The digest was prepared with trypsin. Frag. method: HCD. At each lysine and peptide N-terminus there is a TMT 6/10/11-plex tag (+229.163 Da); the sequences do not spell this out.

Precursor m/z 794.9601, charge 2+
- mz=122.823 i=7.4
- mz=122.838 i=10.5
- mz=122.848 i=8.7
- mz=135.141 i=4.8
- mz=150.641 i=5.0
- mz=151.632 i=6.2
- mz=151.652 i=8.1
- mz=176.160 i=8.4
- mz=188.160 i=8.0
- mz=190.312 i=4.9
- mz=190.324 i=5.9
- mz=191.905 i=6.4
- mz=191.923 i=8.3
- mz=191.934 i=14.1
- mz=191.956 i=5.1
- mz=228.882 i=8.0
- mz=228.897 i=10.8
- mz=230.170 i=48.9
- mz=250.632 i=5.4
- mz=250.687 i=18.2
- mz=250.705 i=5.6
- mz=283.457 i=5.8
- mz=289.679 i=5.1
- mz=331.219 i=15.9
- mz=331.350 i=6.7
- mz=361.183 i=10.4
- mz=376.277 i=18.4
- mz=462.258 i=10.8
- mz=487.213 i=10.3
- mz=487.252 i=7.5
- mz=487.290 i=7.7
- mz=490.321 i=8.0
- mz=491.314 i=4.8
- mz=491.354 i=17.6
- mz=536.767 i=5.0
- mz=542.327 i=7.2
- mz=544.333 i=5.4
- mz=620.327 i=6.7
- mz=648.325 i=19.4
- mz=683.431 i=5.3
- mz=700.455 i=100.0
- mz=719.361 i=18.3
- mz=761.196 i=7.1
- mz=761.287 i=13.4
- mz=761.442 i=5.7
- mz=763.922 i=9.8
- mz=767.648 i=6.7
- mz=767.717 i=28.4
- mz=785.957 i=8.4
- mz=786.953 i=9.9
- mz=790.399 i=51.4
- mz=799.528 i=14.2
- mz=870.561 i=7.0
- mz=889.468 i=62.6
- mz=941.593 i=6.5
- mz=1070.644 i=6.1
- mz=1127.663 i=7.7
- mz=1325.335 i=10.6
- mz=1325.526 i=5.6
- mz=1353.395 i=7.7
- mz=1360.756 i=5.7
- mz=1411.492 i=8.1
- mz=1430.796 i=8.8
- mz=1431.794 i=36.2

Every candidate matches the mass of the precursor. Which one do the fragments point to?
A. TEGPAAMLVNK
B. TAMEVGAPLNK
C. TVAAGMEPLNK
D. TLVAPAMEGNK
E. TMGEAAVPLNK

Option E.

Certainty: 99%
Fragment assignments:
  376.277 y1
  490.321 y2
  700.455 y4
  799.528 y5
  870.561 y6
  941.593 y7
  1070.644 y8
  1127.663 y9
  331.219 b1
  462.258 b2
  648.325 b4
  719.361 b5
  790.399 b6
  889.468 b7
  683.431 y4-17
  620.327 a4
  785.957 precursor-18^2
  230.170 tag ion